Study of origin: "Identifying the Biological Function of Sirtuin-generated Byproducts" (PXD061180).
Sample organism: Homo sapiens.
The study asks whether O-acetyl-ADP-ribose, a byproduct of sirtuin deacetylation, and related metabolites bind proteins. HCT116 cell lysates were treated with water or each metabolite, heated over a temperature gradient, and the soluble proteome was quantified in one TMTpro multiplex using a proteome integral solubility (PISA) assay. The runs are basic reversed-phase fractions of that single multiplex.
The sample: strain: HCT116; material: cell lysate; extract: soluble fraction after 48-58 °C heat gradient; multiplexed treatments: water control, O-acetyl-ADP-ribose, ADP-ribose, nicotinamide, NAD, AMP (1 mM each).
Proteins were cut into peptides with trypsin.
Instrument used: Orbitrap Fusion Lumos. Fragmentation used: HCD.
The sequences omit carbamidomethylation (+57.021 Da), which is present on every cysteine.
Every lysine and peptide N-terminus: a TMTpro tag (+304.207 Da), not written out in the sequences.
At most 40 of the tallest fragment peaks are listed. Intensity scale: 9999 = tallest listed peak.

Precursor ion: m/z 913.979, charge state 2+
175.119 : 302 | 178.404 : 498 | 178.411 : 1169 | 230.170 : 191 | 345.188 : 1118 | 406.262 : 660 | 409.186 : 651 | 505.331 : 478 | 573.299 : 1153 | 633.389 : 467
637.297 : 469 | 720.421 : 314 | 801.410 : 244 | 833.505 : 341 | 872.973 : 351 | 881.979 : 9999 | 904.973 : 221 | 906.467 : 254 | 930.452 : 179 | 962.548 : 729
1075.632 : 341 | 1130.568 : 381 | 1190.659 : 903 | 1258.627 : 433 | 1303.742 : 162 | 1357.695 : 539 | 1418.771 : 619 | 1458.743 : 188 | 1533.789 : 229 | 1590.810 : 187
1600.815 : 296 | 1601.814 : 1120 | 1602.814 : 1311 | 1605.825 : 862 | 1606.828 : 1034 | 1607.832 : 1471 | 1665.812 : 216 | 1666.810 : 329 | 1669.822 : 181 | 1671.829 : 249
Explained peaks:
175.12	y1 +R
409.19	y3 +SM[+15.9949]
637.30	y5 +LD
406.26	b1 +T
505.33	b2 +V
633.39	b3 +Q
720.42	b4 +S
833.51	b5 +L
962.55	b6 +E
1075.63	b7 +I
1190.66	b8 +D
1303.74	b9 +L
1418.77	b10 +D
345.19	y3-CH4SO
573.30	y5-CH4SO
801.41	y7-CH4SO
930.45	y8-CH4SO
1130.57	y10-CH4SO
1258.63	y11-CH4SO
1357.70	y12-CH4SO
881.98	precursor-CH4SO++
904.97	precursor-H2O++
Candidate: TVQSLEIDLDSM[+15.9949]R
How sure: 99%
Formula: C70[13C]7H132N18[15N]2O28S; Calculated monoisotopic mass: 1825.9416 Da; Explained intensity: 67%; Bond coverage: 11 of 12; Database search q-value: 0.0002; From protein: Keratin, type I cytoskeletal 18 (KRT18, P05783); Order not shown by the fragments: S11-M12